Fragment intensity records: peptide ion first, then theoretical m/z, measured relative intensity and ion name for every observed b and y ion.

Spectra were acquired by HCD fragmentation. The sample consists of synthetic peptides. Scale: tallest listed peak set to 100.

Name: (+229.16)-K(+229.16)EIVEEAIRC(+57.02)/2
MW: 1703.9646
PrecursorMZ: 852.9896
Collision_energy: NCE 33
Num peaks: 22
179.048 34 y1
335.150 8 y2
448.234 8 y3
519.271 53 y4
529.337 10 b5^2
587.428 40 b1
593.858 33 b6^2
629.376 90 b7^2
648.313 41 y5
685.918 33 b8^2
716.471 33 b2
763.969 100 b9^2
777.356 7 y6
829.555 16 b3
876.424 15 y7
928.623 13 b4
989.508 20 y8
1057.666 30 b5
1118.551 21 y9
1186.708 28 b6
1257.745 11 b7
1370.830 9 b8

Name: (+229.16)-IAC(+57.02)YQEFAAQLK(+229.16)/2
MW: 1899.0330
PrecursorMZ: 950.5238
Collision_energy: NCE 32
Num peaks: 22
343.254 100 b1
376.276 98 y1
414.291 59 b2
489.360 57 y2
574.322 47 b3
617.418 44 y3
688.456 49 y4
737.385 28 b4
759.493 41 y5
865.444 31 b5
906.561 40 y6
994.487 45 b6
1035.604 25 y7
1141.555 25 b7
1163.662 18 y8
1212.592 27 b8
1283.629 23 b9
1326.725 15 y9
1411.688 20 b10
1486.756 16 y10
1524.772 12 b11
1557.793 31 y11

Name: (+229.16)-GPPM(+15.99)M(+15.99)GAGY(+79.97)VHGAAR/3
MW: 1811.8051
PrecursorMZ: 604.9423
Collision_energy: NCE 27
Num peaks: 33
175.119 12 y1
246.156 9 y2
256.140 17 y5^2
287.192 9 b1
305.675 12 y6^2
317.193 7 y3
374.215 51 y4
384.244 16 b2
427.189 14 y7^2
455.700 71 y8^2
491.219 32 y9^2
511.274 51 y5
519.729 30 y10^2
593.247 55 y11^2
610.342 32 y6
628.333 58 b4
715.291 3 y13^2
720.306 25 b11^2
748.817 6 b12^2
763.818 3 y14^2
775.368 10 b5
784.335 7 b13^2
819.854 13 b14^2
832.389 13 b6
853.372 16 y7
903.427 22 b7
910.393 100 y8
960.448 4 b8
981.430 19 y9
1038.452 33 y10
1185.487 10 y11
1203.478 4 b9
1302.546 6 b10

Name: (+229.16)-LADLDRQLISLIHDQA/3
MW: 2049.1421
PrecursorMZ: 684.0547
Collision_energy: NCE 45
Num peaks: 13
343.254 29 b1
414.291 14 b2
457.269 15 b6^2
470.199 9 y4
521.298 29 b7^2
529.318 55 b3
577.840 33 b8^2
634.382 33 b9^2
642.402 11 b4
677.898 100 b10^2
734.440 37 b11^2
757.429 25 b5
790.982 8 b12^2

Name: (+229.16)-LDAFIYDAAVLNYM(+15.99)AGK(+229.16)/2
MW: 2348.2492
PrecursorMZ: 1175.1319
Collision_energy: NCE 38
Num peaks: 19
343.254 31 b1
376.276 35 y1
433.297 41 y2
458.281 99 b2
504.334 35 y3
529.318 63 b3
651.370 4 y4
676.387 100 b4
789.471 59 b5
814.433 5 y5
928.476 4 y6
952.534 18 b6
1041.560 5 y7
1067.561 55 b7
1138.598 25 b8
1209.635 31 b9
1308.704 22 b10
1421.788 8 b11
1535.831 4 b12

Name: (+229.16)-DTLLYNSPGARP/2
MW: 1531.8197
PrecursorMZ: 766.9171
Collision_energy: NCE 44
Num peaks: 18
116.071 18 y1
272.172 9 y2
345.197 100 b1
400.230 13 y4
446.245 68 b2
497.283 24 y5
559.329 76 b3
584.315 9 y6
672.413 76 b4
698.358 6 y7
709.385 3 b11^2
835.476 22 b5
861.421 15 y8
949.519 15 b6
974.505 7 y9
1036.551 5 b7
1087.589 5 y10
1188.637 19 y11

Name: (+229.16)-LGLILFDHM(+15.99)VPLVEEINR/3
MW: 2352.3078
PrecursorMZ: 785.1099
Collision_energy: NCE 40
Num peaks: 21
175.119 12 y1
289.162 3 y2
343.254 10 b1
400.276 8 b2
402.246 8 y3
513.360 32 b3
531.289 11 y4
569.845 29 b8^2
626.444 47 b4
643.362 10 b9^2
660.331 7 y5
692.897 2 b10^2
739.528 36 b5
759.400 10 y6
872.484 8 y7
886.596 13 b6
969.536 100 y8
1001.623 83 b7
1068.605 20 y9
1138.682 4 b8
1215.640 2 y10

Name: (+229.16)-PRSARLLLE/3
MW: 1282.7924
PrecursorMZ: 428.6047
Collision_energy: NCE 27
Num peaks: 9
148.060 100 y1
242.166 47 b2^2
261.145 40 y2
285.682 7 b3^2
399.251 20 b5^2
512.335 27 b7^2
568.877 33 b8^2
714.451 13 y6
801.483 40 y7

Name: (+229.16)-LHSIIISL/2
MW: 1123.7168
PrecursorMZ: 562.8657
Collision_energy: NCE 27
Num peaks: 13
132.102 2 y1
219.134 20 y2
332.218 9 y3
340.718 41 b4^2
397.260 100 b5^2
445.302 2 y4
453.802 25 b6^2
480.313 2 b2
497.318 16 b7^2
567.345 4 b3
680.429 18 b4
793.513 26 b5
906.597 9 b6

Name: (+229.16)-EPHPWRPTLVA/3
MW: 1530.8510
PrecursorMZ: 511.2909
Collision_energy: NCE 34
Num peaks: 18
189.123 19 y2
297.166 18 b3^2
359.213 100 b1
438.732 1 b5^2
456.266 37 b2
470.274 14 y8^2
500.308 1 y5
516.782 8 b6^2
538.804 2 y9^2
587.330 4 y10^2
593.324 78 b3
615.833 32 b8^2
656.409 6 y6
672.375 79 b9^2
721.909 11 b10^2
842.488 13 y7
876.457 1 b5
939.541 56 y8